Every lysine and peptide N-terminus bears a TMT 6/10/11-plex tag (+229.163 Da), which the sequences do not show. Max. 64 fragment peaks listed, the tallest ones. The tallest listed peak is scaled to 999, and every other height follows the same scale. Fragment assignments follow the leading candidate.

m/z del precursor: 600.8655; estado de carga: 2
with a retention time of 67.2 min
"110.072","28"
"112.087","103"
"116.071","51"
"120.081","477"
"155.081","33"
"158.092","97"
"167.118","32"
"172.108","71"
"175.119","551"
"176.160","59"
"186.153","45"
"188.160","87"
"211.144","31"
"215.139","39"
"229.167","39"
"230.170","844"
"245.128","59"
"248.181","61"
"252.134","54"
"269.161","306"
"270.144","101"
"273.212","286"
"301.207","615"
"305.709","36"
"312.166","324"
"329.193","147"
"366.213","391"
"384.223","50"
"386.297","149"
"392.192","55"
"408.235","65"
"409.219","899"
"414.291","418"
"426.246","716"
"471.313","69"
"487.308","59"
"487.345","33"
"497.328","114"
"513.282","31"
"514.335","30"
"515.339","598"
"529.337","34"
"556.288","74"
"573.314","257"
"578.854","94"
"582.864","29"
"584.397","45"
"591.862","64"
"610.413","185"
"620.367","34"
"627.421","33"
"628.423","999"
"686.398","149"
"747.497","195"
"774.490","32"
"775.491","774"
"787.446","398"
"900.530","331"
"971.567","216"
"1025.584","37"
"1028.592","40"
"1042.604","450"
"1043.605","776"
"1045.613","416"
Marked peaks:
y1+: 175.119
y3+: 329.193
y4+: 426.246
y5+: 573.314
y6+: 686.398
y7+: 787.446
y8+: 900.530
b1+: 301.207
b2+: 414.291
b3+: 515.339
b4+: 628.423
b5+: 775.491
y1-NH3+: 158.092
y3-NH3+: 312.166
y4-H2O+: 408.235
y4-NH3+: 409.219
y5-NH3+: 556.288
b3-H2O+: 497.328
b4-H2O+: 610.413
a1+: 273.212
a2+: 386.297
a3+: 487.345
a5+: 747.497
prec-H2O++: 591.862
int(PG): 155.081
int(IT): 215.139
int(FP): 245.128
int(PPG): 252.134
immonium R-NH3: 112.087
immonium F: 120.081
intact tag: 230.170
Hits:
1. AITLFPPGR (confidence 99%)
PTMs: only the fixed ones; Chemical formula: C54[13C]4H94N13[15N]O13; Theoretical neutral mass: 1199.7229 Da; Precursor error: -5.4 ppm; Share of listed intensity explained: 72%; Backbone bonds with an ion: 7 of 8; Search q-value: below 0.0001; Taxon: Equus caballus; Residues whose order the peaks leave open: P7-G8

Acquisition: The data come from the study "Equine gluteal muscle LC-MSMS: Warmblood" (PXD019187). The biological source of the sample is Equus caballus. Recorded for this sample: strain: Warmblood; material: gluteus medius muscle; mixed groups: myofibrillar myopathy and control horses in one TMT10 set; extract: RIPA buffer protein extract, tryptic peptides. Proteins were digested with trypsin. These spectra were measured on Q Exactive HF.